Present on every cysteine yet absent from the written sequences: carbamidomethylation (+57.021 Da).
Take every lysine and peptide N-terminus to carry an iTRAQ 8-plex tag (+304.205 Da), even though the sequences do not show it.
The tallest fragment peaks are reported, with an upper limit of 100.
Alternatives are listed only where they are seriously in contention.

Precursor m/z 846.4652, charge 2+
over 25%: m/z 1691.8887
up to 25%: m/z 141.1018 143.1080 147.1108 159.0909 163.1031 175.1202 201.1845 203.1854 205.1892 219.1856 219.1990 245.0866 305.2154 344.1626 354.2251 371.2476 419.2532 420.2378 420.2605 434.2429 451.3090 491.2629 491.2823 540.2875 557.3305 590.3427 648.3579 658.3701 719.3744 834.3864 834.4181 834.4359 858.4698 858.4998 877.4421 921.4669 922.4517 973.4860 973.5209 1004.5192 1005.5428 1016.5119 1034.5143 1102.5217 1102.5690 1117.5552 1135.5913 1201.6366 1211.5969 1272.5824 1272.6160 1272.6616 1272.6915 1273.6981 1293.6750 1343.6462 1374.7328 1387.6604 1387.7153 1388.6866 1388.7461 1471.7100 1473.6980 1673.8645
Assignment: DAVEDSITWPVR
Confidence: firm
Other contenders: -
Formula: C68[13C]7H118N19[15N]O24
Theoretical neutral mass: 1690.8833 Da
Intensity explained: 64%
Protein match: Synaptotagmin (Ahy_A01g001268, A0A445EMS9)
Labelled peaks: {"1691.8887": "precursor", "420.2378": "b(1)", "858.4698": "y(7)", "1272.6616": "y(11)", "834.4181": "b(5)", "175.1202": "y(1)", "491.2823": "b(2)", "1201.6366": "y(10)", "1102.5690": "y(9)", "590.3427": "b(3)", "658.3701": "y(5)", "1135.5913": "b(8)", "973.5209": "y(8)", "540.2875": "y(4)-NH3", "719.3744": "b(4)", "1117.5552": "b(8)-H2O", "1034.5143": "b(7)", "557.3305": "y(4)", "159.0909": "imm W", "1016.5119": "b(7)-H2O", "305.2154": "cleaved tag"}

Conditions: Source species: Arachis hypogaea. Sample conditions: run type: fraction series; material: shell; extract: high-pH reversed-phase peptide fraction; itraq channels: mixed treatment conditions. Enzyme used for proteolysis: trypsin. Data acquired on TripleTOF 5600.